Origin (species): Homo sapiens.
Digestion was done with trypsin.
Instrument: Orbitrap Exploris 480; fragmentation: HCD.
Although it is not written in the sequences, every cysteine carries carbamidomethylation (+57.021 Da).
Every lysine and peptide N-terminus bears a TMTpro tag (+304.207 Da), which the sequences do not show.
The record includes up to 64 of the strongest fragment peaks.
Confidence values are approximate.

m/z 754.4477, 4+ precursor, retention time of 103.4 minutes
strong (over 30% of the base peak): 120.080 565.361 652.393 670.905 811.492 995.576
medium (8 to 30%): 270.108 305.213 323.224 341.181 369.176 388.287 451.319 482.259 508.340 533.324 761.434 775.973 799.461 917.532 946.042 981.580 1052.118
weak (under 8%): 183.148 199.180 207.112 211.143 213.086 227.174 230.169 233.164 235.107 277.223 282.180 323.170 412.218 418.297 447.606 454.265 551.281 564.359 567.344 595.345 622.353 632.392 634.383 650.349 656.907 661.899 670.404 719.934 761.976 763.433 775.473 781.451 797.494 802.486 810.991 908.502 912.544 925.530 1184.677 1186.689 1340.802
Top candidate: LDVEFKPLAPDGVLLFSGGK (very high, 99%)
Modified residues: only the fixed ones; Calculated monoisotopic mass: 3013.7674 Da; Mass error: -1.9 ppm; Explained intensity: 83%; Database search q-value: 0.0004; Observed mass: 3013.762 Da; Order taken from the database: P7-L8, P10-D11
Explained peaks: imm(F) at 120.080 | internal PL-CO at 183.148 | internal LL-CO at 199.180 | internal FS-CO at 207.112 | internal PL at 211.143 | internal PD at 213.086 | internal LL at 227.174 | internal FS at 235.107 | internal PDG at 270.108 | internal PLA at 282.180 | intact tag at 305.213 | internal PDGV at 369.176 | b1 at 418.297 | y1 at 451.319 | internal PDGVL at 482.259 | y2 at 508.340 | b2 at 533.324 | internal PLAPDG at 551.281 | y3 at 565.361 | internal PDGVLL at 595.345 | b3 at 632.392 | y4-H2O at 634.383 | y4 at 652.393 | b6-H2O++ at 661.899 | b6++ at 670.905 | b4 at 761.434 | b8++ at 775.973 | y5-H2O at 781.451 | y5 at 799.461 | b9-H2O++ at 802.486 | b9++ at 811.492 | b5 at 908.502 | y6 at 912.544 | b11++ at 917.532 | b12++ at 946.042 | b13++ at 995.576 | b14++ at 1052.118 | b6 at 1340.802